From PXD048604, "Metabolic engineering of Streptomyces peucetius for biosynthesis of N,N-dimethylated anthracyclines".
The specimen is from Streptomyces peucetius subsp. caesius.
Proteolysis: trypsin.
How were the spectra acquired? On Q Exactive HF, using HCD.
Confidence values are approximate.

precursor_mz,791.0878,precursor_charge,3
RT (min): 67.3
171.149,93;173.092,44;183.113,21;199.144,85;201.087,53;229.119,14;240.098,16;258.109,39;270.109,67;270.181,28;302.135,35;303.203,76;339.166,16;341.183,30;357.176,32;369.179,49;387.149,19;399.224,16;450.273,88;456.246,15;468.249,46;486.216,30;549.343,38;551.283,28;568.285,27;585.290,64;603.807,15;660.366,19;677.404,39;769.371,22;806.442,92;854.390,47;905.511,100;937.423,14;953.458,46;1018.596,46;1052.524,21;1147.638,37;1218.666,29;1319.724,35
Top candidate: VVAEGEPGDVVTAELVEQVFGVK
P(correct): 0.99
Other possibilities: none
Modified residues: none | Monoisotopic mass: 2370.2319 Da | Precursor error: +4.1 ppm | Explained intensity: 88% | Cleavages seen: 17 of 22 | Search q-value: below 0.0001 | Order taken from the database: P7-D9, G21-K23
Peak identities:
* 171.15 = a2
* 173.09 = internal TA
* 199.14 = b2
* 201.09 = internal AE
* 229.12 = internal VE
* 240.10 = internal EQ-H2O
* 258.11 = internal EQ
* 270.11 = internal PGD
* 270.18 = b3
* 302.14 = internal TAE
* 303.20 = y3
* 339.17 = internal VEQ-H2O
* 357.18 = internal VEQ
* 369.18 = internal PGDV
* 387.15 = internal AEGE
* 399.22 = b4
* 450.27 = y4
* 456.25 = b5
* 468.25 = internal PGDVV
* 549.34 = y5
* 585.29 = b6
* 660.37 = y12++
* 677.40 = y6
* 806.44 = y7
* 854.39 = b9
* 905.51 = y8
* 953.46 = b10
* 1018.60 = y9
* 1052.52 = b11
* 1147.64 = y10
* 1218.67 = y11
* 1319.72 = y12